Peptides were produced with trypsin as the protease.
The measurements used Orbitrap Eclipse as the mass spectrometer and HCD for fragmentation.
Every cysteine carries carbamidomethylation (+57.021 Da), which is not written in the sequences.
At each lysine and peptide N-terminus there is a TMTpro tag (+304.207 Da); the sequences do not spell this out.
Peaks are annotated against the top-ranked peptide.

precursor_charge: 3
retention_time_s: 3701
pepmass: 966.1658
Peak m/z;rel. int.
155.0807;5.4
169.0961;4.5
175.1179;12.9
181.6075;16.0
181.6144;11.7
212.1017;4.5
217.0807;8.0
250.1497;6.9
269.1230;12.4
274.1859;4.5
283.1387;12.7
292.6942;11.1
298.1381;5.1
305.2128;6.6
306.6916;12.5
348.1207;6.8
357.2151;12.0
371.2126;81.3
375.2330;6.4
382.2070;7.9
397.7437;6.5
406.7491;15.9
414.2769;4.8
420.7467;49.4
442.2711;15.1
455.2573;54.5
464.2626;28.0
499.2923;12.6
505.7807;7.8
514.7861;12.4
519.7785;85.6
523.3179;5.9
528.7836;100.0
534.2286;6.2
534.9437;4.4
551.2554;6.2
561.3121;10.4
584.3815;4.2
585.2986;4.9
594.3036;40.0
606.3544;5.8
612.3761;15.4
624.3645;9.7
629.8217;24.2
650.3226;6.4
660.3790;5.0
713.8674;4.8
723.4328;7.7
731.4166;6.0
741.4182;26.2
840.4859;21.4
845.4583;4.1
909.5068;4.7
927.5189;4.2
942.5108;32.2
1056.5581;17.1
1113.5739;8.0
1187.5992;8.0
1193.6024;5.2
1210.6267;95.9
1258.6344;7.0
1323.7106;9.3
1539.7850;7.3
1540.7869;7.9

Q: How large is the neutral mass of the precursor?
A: 2895.476 Da, calculated as (m/z − 1.00728) × 3.

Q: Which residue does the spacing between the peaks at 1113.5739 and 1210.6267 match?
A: It works out to 97.0528, which fits proline (P) (residue mass 97.0528).

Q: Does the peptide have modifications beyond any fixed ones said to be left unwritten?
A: No, there is none to report.

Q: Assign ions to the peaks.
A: 175.1179 y1 | 274.1859 y2 | 375.2330 y3 | 561.3121 y4 | 660.3790 y5 | 731.4166 y6 | 845.4583 y7 | 942.5108 y8 | 1113.5739 y10 | 1210.6267 y11 | 1323.7106 y12 | 1539.7850 y14 | 442.2711 b1 | 499.2923 b2 | 250.1497 b2++ | 612.3761 b3 | 306.6916 b3++ | 741.4182 b4 | 371.2126 b4++ | 840.4859 b5 | 420.7467 b5++ | 927.5189 b6 | 464.2626 b6++ | 1056.5581 b7 | 528.7836 b7++ | 1187.5992 b8 | 594.3036 b8++ | 1258.6344 b9 | 629.8217 b9++ | 1193.6024 y11-NH3 | 909.5068 b6-H2O | 455.2573 b6-H2O++ | 519.7785 b7-H2O++ | 585.2986 b8-H2O++ | 713.8674 b11-H2O++ | 414.2769 a1 | 584.3815 a3 | 155.0807 internal PG | 212.1017 internal NP | 217.0807 internal SE | 269.1230 internal PGN | 283.1387 internal PNA | 348.1207 internal SEM | 382.2070 internal LPGN | 551.2554 internal PGNPNA | 305.2128 cleaved tag | 1540.7869 y14 isotope

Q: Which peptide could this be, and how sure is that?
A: HGLEVSEMAVSELPGNPNAVWTVR
Reliability: fairly high

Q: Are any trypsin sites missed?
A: None.